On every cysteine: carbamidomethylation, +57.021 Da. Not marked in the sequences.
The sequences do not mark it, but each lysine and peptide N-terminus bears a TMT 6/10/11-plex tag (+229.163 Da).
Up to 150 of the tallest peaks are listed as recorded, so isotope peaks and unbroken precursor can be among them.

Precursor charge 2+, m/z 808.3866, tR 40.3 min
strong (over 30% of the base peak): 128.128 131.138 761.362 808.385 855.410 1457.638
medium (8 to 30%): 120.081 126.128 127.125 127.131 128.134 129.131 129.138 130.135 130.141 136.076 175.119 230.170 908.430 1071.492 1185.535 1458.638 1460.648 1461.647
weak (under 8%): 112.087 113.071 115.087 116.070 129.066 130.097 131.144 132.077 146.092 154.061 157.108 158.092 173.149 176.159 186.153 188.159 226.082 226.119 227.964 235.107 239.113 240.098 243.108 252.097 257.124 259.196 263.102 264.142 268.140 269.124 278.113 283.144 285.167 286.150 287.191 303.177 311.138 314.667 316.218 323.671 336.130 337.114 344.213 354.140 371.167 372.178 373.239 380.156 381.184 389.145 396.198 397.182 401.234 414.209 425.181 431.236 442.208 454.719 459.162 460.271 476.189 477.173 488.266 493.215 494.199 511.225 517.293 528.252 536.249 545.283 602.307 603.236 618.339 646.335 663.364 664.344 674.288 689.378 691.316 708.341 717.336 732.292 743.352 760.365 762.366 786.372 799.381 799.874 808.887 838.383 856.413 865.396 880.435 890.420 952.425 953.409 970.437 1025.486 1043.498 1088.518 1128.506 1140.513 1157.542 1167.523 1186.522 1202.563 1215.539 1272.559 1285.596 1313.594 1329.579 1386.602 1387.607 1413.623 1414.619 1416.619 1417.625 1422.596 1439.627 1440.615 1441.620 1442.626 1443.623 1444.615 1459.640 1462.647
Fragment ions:
  175.12 y1
  303.18 y2
  431.24 y3
  708.34 y5
  855.41 y6
  970.44 y7
  536.25 y8 2+
  1128.51 y9
  1215.54 y10
  1272.56 y11
  1329.58 y12
  287.19 b1
  344.21 b2
  401.23 b3
  488.27 b4
  545.28 b5
  646.34 b6
  761.36 b7
  908.43 b8
  1071.49 b9
  1185.54 b10
  1313.59 b11
  157.11 y1-H2O
  158.09 y1-NH3
  285.17 y2-H2O
  286.15 y2-NH3
  414.21 y3-NH3
  528.25 y4-NH3
  691.32 y5-NH3
  838.38 y6-NH3
  952.43 y7-H2O
  953.41 y7-NH3
  743.35 b7-H2O
  890.42 b8-H2O
  1167.52 b10-H2O
  259.20 a1
  316.22 a2
  373.24 a3
  460.27 a4
  517.29 a5
  618.34 a6
  880.44 a8
  1043.50 a9
  1157.54 a10
  1285.60 a11
  799.38 prec-H2O 2+
  808.39 prec 2+
  235.11 internal DF-CO
  243.11 internal NQ
  257.12 internal QQ
  263.10 internal DF
  278.11 internal YN
  283.14 internal FY-CO
  311.14 internal FY
  371.17 internal NQQ
  425.18 internal FYN
  112.09 imm(R-NH3)
  120.08 imm(F)
  136.08 imm(Y)
  230.17 cleaved tag
  126.13 reporter ion
  127.13 reporter ion
  127.13 reporter ion
  128.13 reporter ion
  128.13 reporter ion
  129.13 reporter ion
  129.14 reporter ion
  130.14 reporter ion
  130.14 reporter ion
  131.14 reporter ion
  131.14 reporter ion
  762.37 b7 isotope
  808.89 prec 2+ isotope
  856.41 y6 isotope
Putative peptide: GGGSGTDFYNQQR
Estimated confidence: 0.99
Calculated mass: 1614.7589 Da
Bond coverage: 12 of 12
From protein: Trailer hitch, isoform H (tral, M9PF20)
Species: Drosophila melanogaster
Precursor neutral mass: 1614.759 Da
Residues whose order the peaks leave open: none

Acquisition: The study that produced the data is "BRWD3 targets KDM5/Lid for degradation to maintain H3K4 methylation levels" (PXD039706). The sample originates from Drosophila melanogaster. Conditions of this sample: material: embryos; time: 18-24 h after egg laying; extract: anti-HA immunoprecipitation; mixed conditions: BRWD3-HA IP and Oregon-R control IP, 3 replicates each. The peptides result from digestion with trypsin. MS/MS on Orbitrap Fusion, fragmentation by HCD.